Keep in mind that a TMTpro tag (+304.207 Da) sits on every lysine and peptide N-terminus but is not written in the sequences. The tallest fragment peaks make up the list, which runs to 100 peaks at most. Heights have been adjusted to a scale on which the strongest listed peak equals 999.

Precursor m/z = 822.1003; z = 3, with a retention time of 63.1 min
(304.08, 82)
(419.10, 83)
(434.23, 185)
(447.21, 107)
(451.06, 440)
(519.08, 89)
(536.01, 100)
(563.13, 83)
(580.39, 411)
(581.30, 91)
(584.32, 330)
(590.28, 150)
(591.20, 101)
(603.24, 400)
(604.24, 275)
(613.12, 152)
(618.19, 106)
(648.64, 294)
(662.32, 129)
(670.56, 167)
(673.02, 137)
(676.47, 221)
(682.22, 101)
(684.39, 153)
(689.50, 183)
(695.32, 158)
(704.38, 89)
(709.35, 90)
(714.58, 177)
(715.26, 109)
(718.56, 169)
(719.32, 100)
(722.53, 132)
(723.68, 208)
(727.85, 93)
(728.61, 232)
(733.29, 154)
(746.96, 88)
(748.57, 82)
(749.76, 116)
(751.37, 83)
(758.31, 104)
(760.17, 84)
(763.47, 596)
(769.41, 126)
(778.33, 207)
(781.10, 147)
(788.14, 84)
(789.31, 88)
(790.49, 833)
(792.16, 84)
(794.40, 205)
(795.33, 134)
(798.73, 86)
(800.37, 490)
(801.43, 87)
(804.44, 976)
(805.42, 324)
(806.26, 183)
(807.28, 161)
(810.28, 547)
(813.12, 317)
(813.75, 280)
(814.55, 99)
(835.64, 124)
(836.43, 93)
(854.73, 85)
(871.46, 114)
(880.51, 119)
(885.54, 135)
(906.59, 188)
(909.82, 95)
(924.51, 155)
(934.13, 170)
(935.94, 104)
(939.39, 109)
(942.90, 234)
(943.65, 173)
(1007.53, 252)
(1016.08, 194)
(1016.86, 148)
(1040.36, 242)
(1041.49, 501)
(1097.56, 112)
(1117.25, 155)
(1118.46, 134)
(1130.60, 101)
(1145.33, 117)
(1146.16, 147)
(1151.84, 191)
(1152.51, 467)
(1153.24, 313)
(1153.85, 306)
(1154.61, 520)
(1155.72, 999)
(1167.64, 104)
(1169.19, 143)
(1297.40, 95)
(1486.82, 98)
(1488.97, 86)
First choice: EGKEDEASTDVDEK [99%]
PTMs: only the fixed ones
Calculated monoisotopic mass: 2463.2798 Da
Precursor mass error: -0.3 ppm
Matched intensity: 17%
Bonds covered: 9 of 13
Source protein: Monocarboxylate transporter 1 (Slc16a1, P53986)
Protein positions: 454-467
Measured neutral mass: 2463.279 Da
Order not shown by the fragments: G2-D5, E6-A7
Peak assignments: b1 at 434.23, y1 at 451.06, y2 at 580.39, y2 isotope at 581.30, b5^2 at 584.32, b7^2 at 684.39, y3 at 695.32, b8^2 at 727.85, b9^2 at 778.33, y4 at 794.40, y4 isotope at 795.33, b11^2 at 885.54, b3-NH3 at 906.59, b12^2 at 942.90, y13^2 at 1016.08, y7 at 1097.56, b5 at 1167.64

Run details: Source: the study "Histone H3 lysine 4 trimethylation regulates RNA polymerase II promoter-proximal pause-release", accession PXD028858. Species: Mus musculus. Recorded for this sample: strain: E14 embryonic stem cells, DPY30-mAID; material: cells; extract: immunoprecipitate; mixed conditions: vehicle (DMSO) 0 h and auxin 8 h; anti-RNA polymerase II and IgG control pull-downs. The proteins had been digested by trypsin. Spectra from Orbitrap Fusion Lumos, fragmentation method CID. Fragments were measured at unit resolution, so match them within 0.5 m/z.